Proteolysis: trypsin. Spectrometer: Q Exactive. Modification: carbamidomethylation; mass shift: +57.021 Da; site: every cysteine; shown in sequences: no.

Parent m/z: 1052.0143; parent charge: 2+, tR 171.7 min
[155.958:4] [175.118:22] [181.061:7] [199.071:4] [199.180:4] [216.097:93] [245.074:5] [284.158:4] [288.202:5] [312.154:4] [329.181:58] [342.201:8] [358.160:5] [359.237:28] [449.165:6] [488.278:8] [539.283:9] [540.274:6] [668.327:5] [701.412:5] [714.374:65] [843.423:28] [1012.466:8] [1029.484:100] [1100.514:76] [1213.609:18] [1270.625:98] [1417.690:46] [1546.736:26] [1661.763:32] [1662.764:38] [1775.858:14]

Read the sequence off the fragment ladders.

Since the precursor at m/z 1052.0143 has charge 2+, its neutral mass is 2102.014 Da.

y ions read from the C-terminal end; the starting point is water plus a proton (19.018):
y1 175.118: +156.100 = R
y2 288.202: +113.084 = L/I
y3 359.237: +71.035 = A
y4 488.278: +129.041 = E
y6 714.374: +226.096 = a gap (could be E + P, in either order)
y7 843.423: +129.049 = E
y 1029.484: +186.061 = a gap (could be W, or A + D, or E + G, in either order)
y 1100.514: +71.030 = A
y 1213.609: +113.095 = L/I
y 1270.625: +57.016 = G
y 1417.690: +147.065 = F
y 1546.736: +129.046 = E
y 1661.763: +115.027 = D
Final y -> MH+: 441.26 = an unassigned stretch

From a start of one proton (1.007), the b ions read from the N-terminal end:
b2 216.097: +215.090 = a gap (could be N + T, or Q + S, in either order)
b3 329.181: +113.084 = L/I

Between the cleavages of b 329.181 and y 1661.763, by the precursor mass: 113.08 = L/I

So far the sequence reads (215.090 Da)LLDEFGLA(186.061 Da)E(226.096 Da)EALR, with masses in place of the unread parts. Leu and Ile weigh the same, so both are written L.

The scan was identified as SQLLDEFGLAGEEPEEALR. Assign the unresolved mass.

Gap 215.090 -> SQ (215.091)
Gap 186.061 -> GE (186.064)
Gap 226.096 -> PE (226.095)
Calculated mass 2102.017 Da; observed 2102.014 Da.

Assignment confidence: 99%
Assigned peaks:
y1: 175.118
b2-NH3: 199.071
b2: 216.097
internal DE: 245.074
y2: 288.202
b3-NH3: 312.154
b3: 329.181
internal LLD: 342.201
internal LDE: 358.160
y3: 359.237
internal DEFG: 449.165
y4: 488.278
b5-H2O: 539.283
b6-H2O: 668.327
y6: 714.374
y7: 843.423
y9-NH3: 1012.466
y9: 1029.484
y10: 1100.514
y11: 1213.609
y12: 1270.625
y13: 1417.690
y14: 1546.736
y15: 1661.763
y15 isotope: 1662.764